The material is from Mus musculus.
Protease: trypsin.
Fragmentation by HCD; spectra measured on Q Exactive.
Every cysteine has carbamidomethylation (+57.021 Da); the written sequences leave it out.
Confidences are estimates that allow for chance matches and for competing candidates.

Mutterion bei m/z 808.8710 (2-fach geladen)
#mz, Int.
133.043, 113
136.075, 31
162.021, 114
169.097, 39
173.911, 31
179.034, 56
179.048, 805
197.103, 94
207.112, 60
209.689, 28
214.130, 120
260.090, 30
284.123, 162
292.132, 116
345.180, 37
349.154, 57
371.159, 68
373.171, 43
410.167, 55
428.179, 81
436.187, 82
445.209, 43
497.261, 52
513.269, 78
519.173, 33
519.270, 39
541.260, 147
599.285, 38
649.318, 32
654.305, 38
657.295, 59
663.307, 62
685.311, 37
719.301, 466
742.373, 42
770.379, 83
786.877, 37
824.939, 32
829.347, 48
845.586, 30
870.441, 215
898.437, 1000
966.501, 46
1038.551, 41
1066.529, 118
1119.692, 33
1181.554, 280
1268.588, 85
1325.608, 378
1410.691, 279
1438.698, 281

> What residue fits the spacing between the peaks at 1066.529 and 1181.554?
The peaks are 115.025 apart, matching aspartate (D) with residue mass 115.027.

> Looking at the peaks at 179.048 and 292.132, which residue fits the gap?
The separation is 113.084, consistent with leucine or isoleucine (L/I) at residue mass 113.084.

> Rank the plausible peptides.
GRPWCLQPADSGLC - 0.99

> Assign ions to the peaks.
- 898.437: b7
- 179.048: y1
- 719.301: y7
- 1325.608: b12
- 1438.698: b13
- 1181.554: b10
- 1410.691: a13
- 870.441: a7
- 284.123: int(PAD)
- 541.260: int(PADSGL)
- 214.130: b2
- 1066.529: b9
- 292.132: y2
- 133.043: Imm-C(cam)
- 197.103: b2-NH3
- 1268.588: b11
- 770.379: b6
- 436.187: y4
- 428.179: int(PADSG)
- 371.159: int(PADS)
- 663.307: b12 2+
- 657.295: b5
- 349.154: y3
- 497.261: b4
- 829.347: y8-H2O
- 373.171: int(DSGL)
- 169.097: int(PA)
- 654.305: b12-H2O 2+
- 685.311: int(PWCLQ)
- 260.090: int(DSG)

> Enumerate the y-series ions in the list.
y1, y2, y3, y4 and y7.

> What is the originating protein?
Tissue factor pathway inhibitor (Tfpi, O54819), residues 221 to 234.